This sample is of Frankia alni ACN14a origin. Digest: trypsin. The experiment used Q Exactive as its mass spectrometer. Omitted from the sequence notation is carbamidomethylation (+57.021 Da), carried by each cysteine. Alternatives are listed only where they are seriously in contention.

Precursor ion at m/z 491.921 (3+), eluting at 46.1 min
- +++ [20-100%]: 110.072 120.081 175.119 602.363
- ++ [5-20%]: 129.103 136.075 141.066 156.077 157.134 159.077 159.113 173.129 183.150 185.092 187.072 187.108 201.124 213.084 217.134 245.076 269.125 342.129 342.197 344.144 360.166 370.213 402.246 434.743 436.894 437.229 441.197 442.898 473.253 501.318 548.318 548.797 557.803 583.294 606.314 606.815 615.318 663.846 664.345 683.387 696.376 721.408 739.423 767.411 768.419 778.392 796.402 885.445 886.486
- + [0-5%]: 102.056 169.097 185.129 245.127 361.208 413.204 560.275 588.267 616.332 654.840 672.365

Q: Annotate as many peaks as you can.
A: immonium E at 102.056, immonium H at 110.072, immonium F at 120.081, int TV-CO at 173.129, y1 at 175.119, int TV at 201.124, a2 at 217.134, int DE at 245.076, b2 at 245.127, int PDE at 342.129, int DEV at 344.144, y6-H2O²⁺ at 361.208, y6²⁺ at 370.213, y3 at 402.246, y7-H2O²⁺ at 434.743, int PDEV at 441.197, y11³⁺ at 442.898, y4 at 501.318, y9-H2O²⁺ at 548.797, y9²⁺ at 557.803, a5 at 560.275, b5 at 588.267, y5 at 602.363, y10-H2O²⁺ at 606.314, y10-H2O²⁺ iso1 at 606.815, y10²⁺ at 615.318, y11-H2O²⁺ at 654.840, y11²⁺ at 663.846, y11²⁺ iso1 at 664.345, y6-H2O at 721.408, y6 at 739.423, y7 at 886.486

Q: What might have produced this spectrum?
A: FPDEVFHTVINR (0.99)